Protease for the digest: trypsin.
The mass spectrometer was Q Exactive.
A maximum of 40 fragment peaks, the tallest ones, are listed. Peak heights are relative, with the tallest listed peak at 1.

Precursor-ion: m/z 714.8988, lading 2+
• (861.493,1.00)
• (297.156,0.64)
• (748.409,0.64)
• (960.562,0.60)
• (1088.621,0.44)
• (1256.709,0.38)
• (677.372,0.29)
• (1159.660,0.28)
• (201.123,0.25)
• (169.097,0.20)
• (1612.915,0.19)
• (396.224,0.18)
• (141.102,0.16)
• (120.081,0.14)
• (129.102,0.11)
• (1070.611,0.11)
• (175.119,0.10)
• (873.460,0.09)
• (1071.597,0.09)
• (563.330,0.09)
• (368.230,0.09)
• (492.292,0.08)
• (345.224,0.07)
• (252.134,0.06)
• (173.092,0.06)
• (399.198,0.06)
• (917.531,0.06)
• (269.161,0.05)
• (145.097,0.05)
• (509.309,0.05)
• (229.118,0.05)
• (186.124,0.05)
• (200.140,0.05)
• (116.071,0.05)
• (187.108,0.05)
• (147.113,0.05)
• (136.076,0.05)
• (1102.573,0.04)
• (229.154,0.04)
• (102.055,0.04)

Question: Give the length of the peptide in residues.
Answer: A total of 14 residues.

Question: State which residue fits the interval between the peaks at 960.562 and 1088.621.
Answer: The interval measures 128.059 and matches glutamine (Q), residue mass 128.059.

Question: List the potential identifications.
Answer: ATPAQVLANAFGLR (confidence 99%)

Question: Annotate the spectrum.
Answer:
120.081,imm(F)
141.102,internal-PA-CO
145.097,a2
169.097,internal-PA
173.092,b2
175.119,y1
252.134,b3-H2O
297.156,internal-PAQ
345.224,y3
396.224,internal-PAQV
492.292,y4
509.309,internal-PAQVL
563.330,y5
677.372,y6
748.409,y7
861.493,y8
960.562,y9
1071.597,y10-NH3
1088.621,y10
1159.660,y11
1256.709,y12

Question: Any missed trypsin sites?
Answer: It has none.

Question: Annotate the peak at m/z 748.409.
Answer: The identity of the m/z 748.409 peak is y7: the last 7 residues (ANAFGLR), charge 1+.

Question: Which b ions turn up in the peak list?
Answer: b2.